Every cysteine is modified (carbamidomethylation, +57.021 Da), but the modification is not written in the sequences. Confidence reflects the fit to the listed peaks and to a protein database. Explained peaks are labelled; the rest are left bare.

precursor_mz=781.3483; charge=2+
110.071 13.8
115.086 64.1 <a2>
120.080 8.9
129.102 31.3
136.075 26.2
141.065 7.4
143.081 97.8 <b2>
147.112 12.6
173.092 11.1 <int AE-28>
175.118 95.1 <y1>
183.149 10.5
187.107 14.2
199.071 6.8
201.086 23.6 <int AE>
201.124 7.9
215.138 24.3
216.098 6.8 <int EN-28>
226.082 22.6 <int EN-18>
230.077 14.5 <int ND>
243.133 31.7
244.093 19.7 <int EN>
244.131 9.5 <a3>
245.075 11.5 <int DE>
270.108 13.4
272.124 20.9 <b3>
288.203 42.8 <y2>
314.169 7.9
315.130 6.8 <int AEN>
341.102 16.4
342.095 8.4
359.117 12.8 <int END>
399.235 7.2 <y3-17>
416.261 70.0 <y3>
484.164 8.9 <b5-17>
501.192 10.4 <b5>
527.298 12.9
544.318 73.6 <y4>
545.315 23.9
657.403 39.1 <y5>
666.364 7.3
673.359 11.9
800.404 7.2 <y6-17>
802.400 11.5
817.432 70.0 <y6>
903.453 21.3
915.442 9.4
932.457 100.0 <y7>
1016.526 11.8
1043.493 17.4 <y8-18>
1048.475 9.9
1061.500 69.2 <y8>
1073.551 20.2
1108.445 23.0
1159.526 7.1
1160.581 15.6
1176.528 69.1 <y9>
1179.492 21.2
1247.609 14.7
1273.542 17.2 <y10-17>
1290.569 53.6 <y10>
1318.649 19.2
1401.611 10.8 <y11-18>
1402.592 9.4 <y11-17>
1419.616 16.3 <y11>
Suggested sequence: AAENDEDCLQQIR
ID confidence: confident
Next best: -
Formula: C61H100N20O26S
Matched intensity: 70%
Precursor neutral mass: 1560.682 Da

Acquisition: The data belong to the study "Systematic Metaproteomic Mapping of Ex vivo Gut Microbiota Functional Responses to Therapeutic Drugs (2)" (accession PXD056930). The sample: organism: human gut metagenome; material: feces (ex vivo cultured gut microbiota). Proteins were subjected to digestion with trypsin. The measurements used Orbitrap Exploris 480 as the mass spectrometer and HCD for fragmentation.